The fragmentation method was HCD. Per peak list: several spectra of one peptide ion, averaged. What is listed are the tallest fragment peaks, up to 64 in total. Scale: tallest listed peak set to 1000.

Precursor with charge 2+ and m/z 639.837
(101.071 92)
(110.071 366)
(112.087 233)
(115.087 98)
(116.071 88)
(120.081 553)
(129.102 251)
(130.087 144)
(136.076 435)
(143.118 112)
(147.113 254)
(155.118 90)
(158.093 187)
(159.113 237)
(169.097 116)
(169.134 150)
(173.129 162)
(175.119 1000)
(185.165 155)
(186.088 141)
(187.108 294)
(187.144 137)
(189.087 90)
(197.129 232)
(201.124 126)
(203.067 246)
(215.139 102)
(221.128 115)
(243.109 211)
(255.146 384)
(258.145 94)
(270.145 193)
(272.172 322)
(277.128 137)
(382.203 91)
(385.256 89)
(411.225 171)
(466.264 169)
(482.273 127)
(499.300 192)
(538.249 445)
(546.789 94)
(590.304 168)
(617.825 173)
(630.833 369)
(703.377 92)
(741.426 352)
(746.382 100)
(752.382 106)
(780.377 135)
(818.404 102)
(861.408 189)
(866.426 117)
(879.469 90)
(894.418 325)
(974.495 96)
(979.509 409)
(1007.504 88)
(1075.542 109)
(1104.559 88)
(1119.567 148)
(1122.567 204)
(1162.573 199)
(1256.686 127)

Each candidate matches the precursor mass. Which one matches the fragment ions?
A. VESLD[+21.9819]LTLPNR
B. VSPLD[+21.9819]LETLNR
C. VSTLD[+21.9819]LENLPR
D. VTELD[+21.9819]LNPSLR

Answer: C (VSTLD[+21.9819]LENLPR).

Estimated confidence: 99%
Fragment matches:
112.09 Imm-R-NH3
158.09 y1-NH3
159.11 a2
169.10 b2-H2O
175.12 y1
187.11 b2
187.14 internal-TL-CO
189.09 internal-ST
197.13 internal-TL-H2O
215.14 internal-TL
255.15 y2-NH3
270.15 b3-H2O
272.17 y2
385.26 y3
482.27 y4-NH3
499.30 y4
538.25 b5
546.79 y9 2+
590.30 y10 2+
630.83 p-H2O 2+
741.43 y6
752.38 a7
780.38 b7
861.41 y7-NH3
866.43 a8
894.42 b8
974.50 y8-NH3
979.51 a9
1007.50 b9
1075.54 y9-NH3
1104.56 b10
1162.57 y10-NH3